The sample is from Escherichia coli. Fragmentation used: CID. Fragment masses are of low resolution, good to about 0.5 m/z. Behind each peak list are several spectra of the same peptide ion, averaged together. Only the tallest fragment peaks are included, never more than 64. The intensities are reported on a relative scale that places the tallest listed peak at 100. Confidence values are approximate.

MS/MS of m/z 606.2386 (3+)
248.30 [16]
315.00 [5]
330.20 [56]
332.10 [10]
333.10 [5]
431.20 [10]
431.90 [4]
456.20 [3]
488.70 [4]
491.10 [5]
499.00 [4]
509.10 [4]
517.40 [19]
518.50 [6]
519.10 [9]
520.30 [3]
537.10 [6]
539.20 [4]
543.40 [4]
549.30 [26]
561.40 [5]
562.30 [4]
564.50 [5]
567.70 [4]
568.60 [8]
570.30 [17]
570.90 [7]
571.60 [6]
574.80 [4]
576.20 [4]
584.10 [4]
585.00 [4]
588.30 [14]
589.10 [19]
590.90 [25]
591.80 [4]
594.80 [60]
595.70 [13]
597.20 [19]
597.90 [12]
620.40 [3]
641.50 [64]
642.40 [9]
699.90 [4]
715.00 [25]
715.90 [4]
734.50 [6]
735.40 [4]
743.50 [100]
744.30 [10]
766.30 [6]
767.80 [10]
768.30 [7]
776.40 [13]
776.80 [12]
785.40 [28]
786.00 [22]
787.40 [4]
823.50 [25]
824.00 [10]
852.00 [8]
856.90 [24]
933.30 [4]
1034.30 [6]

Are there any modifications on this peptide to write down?
Yes, the peptide is modified: carbamidomethylation on C3 and carbamidomethylation on C11.

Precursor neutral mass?
1815.694 Da, which is the difference m/z − 1.00728 multiplied by 3.

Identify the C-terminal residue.
It is lysine (K).

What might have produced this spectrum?
#1 NGC[Carbamidomethyl]GFTFGDGC[Carbamidomethyl]HGSDTK (prob. 99%)

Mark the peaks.
y2 +TK at 248.30, y8(2+) at 431.20, y9(2+) +D at 488.70, y10(2+) +G at 517.40, y11(2+) +F at 590.90, y12(2+) +T at 641.50, y13(2+) +F at 715.00, y14(2+) +G at 743.50, y15(2+) +C[Carbamidomethyl] at 823.50, y15(3+) at 549.30, y16(2+) +G at 852.00, b3 +NGC[Carbamidomethyl] at 332.10, b15(2+) at 785.40, b5-NH3 at 519.10, b7-H2O at 766.30, b15-H2O(2+) at 776.40

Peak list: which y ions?
y2, y8, y9, y10, y11, y12, y13, y14, y15 and y16.

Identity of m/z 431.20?
You are looking at y8(2+) at m/z 431.20, which corresponds to the last 8 residues (GCHGSDTK), charge 2+.

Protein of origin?
Respiratory nitrate reductase 1 beta chain (narH, P11349), residues 474 to 490.

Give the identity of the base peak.
The ion y14(2+) gives the peak at m/z 743.50; it corresponds to the last 14 residues (GFTFGDGCHGSDTK), charge 2+.